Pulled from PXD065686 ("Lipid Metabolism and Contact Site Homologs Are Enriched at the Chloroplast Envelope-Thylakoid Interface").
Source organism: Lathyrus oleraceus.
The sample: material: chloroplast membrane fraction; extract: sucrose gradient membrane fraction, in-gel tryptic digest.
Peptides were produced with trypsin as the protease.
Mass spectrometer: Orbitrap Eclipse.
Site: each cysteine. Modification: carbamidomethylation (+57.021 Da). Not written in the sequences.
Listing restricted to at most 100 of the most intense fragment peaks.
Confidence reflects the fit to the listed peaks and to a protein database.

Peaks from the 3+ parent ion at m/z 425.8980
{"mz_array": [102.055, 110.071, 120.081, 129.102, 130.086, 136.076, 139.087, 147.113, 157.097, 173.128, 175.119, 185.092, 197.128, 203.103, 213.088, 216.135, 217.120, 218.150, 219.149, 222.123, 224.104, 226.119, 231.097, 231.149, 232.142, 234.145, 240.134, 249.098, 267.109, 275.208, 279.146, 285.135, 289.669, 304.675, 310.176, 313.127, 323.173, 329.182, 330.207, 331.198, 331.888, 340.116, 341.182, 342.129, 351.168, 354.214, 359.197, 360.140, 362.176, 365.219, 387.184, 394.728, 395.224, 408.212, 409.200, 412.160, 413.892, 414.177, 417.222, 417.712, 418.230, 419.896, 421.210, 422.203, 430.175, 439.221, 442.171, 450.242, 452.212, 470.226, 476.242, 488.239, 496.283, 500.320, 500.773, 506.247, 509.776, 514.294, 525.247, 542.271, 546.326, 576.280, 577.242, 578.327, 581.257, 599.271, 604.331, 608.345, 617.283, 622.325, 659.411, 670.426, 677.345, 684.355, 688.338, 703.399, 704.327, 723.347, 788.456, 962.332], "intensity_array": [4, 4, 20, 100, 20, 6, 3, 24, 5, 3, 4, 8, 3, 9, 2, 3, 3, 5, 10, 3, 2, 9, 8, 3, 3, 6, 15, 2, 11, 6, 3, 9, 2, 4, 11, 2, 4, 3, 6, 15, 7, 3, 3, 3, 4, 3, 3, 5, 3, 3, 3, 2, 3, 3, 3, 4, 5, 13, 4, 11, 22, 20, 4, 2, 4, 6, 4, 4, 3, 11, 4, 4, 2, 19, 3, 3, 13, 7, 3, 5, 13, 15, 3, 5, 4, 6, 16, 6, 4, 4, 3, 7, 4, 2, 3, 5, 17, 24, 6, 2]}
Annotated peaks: 147.113 = y1 +K | 234.145 = y2 +S | 331.198 = y3 +P | 418.230 = y4 +S | 546.326 = y5 +K | 659.411 = y6 +I | 330.207 = y6 2+ | 788.456 = y7 +E | 394.728 = y7 2+ | 509.776 = y9 2+ +TE | 359.197 = b3 +EKT | 488.239 = b4 +E | 617.283 = b5 +E | 129.102 = y1-H2O | 130.086 = y1-NH3 | 216.135 = y2-H2O | 217.120 = y2-NH3 | 157.097 = y3-H2O 2+ | 450.242 = y8-H2O 2+ | 500.773 = y9-H2O 2+ | 240.134 = b2-H2O | 341.182 = b3-H2O | 470.226 = b4-H2O | 599.271 = b5-H2O | 102.055 = a1 | 419.896 = precursor-H2O 3+ | 342.129 = internal-TEE-H2O | 360.140 = internal-TEE
Top candidate: EKTEEIKSPSK
Chance of being right: 99%
Chemical formula: C54H94N14O21 | Precursor mass error: +0.3 ppm | Cleavages seen: 9 of 10 | Measured neutral mass: 1274.672 Da | Residues whose order the peaks leave open: E1-K2